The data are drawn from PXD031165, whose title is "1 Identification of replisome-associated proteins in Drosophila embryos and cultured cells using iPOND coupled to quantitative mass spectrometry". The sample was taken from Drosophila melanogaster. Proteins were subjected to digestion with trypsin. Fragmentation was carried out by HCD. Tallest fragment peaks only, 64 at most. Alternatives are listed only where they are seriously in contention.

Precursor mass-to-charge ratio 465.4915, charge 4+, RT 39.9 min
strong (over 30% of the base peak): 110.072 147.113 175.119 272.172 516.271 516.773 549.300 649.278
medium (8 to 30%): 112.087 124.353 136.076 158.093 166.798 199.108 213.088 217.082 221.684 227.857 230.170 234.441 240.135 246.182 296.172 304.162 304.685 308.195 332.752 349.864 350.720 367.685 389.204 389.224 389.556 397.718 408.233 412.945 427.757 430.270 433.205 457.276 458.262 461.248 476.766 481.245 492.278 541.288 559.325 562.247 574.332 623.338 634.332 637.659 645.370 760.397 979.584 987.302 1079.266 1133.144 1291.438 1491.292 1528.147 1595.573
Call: AGRK[TMT6plex]PDENLSEEER
Conf.: 99%
Lower-ranked matches: nothing close
Mods: a TMT 6/10/11-plex tag on K4
Theoretical neutral mass: 1857.9384 Da
Species: Drosophila melanogaster
Neutral mass: 1857.937 Da
Residues the ladder does not order: A1-D6
Ion assignments: 112.087 -> R-17 immonium | 158.093 -> y1-17 | 175.119 -> y1 | 230.170 -> tag ion | 304.162 -> y2 | 427.757 -> b6(2+) | 433.205 -> y3 | 492.278 -> b7(2+) | 549.300 -> b8(2+) | 562.247 -> y4 | 649.278 -> y5